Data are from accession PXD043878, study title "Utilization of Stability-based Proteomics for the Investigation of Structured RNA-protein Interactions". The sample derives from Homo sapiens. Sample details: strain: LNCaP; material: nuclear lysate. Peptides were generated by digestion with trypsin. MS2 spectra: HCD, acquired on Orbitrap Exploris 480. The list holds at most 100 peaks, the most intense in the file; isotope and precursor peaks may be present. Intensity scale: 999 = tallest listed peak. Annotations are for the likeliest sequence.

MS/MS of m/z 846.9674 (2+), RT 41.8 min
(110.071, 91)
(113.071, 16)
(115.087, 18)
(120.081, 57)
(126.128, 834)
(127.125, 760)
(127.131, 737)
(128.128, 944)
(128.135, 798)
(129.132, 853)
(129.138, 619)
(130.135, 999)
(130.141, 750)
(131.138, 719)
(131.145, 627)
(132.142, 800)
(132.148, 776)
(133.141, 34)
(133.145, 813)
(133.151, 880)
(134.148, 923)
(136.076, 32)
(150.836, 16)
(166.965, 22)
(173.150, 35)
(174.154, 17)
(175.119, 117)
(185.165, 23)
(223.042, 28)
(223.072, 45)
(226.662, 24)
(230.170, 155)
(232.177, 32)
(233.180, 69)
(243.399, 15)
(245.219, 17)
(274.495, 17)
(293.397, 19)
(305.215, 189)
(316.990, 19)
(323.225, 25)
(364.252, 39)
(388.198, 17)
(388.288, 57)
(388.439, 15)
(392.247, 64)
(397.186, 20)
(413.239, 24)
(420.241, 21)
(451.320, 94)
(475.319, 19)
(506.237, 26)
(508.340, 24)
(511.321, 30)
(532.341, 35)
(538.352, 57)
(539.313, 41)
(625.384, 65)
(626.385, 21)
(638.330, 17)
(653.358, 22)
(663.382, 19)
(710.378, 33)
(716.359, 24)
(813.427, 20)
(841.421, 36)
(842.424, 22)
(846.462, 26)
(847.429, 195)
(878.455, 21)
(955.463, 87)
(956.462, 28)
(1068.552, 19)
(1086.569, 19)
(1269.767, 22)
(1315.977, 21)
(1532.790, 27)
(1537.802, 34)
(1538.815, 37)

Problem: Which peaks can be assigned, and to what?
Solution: Imm-F at 120.081, reporter ion at 126.128, reporter ion at 127.125, reporter ion at 127.131, reporter ion at 128.128, reporter ion at 128.135, reporter ion at 129.132, reporter ion at 129.138, reporter ion at 130.135, reporter ion at 130.141, reporter ion at 131.138, reporter ion at 131.145, reporter ion at 132.142, reporter ion at 132.148, reporter ion at 133.141, reporter ion at 133.145, reporter ion at 133.151, reporter ion at 134.148, whole tag at 305.215, a1 at 364.252, b1 at 392.247, y1 at 451.320, a2 at 511.321, y2 at 538.352, b2 at 539.313, y3 at 625.384, y3 13C at 626.385, b4 at 653.358, b5 at 710.378, a6 at 813.427, b6 at 841.421, b6 13C at 842.424, b7 at 955.463, b7 13C at 956.462, b8 at 1068.552

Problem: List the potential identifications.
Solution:
1) (tmtpro)-SFGGGMNLSSK(tmtpro) [confident, 99%]

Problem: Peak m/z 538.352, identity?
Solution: m/z 538.352: y2, the last 2 residues (SK), charge 1+.

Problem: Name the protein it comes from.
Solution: Mitochondrial-processing peptidase subunit beta (PMPCB, O75439), residues 326 to 336.